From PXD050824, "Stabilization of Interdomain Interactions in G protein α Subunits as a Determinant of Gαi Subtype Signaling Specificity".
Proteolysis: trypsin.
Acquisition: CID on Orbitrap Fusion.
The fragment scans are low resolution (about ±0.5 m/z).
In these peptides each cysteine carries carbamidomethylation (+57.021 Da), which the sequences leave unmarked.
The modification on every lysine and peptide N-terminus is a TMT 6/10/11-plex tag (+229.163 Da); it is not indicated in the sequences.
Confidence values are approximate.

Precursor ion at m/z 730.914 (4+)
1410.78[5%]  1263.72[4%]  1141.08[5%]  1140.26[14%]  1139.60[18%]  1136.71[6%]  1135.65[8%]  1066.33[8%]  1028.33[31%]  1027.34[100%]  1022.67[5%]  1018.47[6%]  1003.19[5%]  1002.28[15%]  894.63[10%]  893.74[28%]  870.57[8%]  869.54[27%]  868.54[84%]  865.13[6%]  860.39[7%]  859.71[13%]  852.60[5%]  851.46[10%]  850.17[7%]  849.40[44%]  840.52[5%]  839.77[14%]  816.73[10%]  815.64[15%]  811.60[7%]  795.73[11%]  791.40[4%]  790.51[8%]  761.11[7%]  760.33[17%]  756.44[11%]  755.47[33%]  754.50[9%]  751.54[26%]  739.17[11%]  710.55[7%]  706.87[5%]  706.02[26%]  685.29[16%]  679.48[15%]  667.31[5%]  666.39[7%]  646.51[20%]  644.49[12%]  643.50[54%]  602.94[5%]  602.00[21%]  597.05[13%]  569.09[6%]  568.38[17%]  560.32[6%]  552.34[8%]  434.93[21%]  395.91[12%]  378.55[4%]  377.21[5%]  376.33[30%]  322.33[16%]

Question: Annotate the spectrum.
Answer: 376.33 [y1+], 643.50 [y4+], 322.33 [y4++], 790.51 [y5+], 395.91 [y5++], 602.00 [y9++], 666.39 [y10++], 751.54 [y12++], 815.64 [y13++], 865.13 [y14++], 893.74 [y15++], 1027.34 [y18++], 755.47 [b7+], 868.54 [b8+], 434.93 [b8++], 1022.67 [b10+], 1135.65 [b11+], 568.38 [b11++], 597.05 [b12++], 646.51 [b13++], 710.55 [b14++], 739.17 [b15++], 795.73 [b16++], 1002.28 [b20++], 1066.33 [b21++], 1139.60 [b22++], 377.21 [y1+ isotope], 644.49 [y4+ isotope], 756.44 [b7+ isotope], 791.40 [y5+ isotope], 869.54 [b8+ isotope], 1136.71 [b11+ isotope]

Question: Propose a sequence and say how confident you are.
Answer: GPTVGGGLPGIGVQGLEGNLQM[Oxidation]PGIK (0.99)

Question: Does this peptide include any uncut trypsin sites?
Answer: None were missed.

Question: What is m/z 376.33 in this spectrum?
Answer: m/z 376.33 is y1+: the last residue (K), charge 1+.

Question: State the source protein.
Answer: Neuroblast differentiation-associated protein AHNAK (AHNAK, Q09666), residues 5473 to 5498.

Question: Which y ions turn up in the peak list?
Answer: y1, y4, y5, y9, y10, y12, y13, y14, y15 and y18.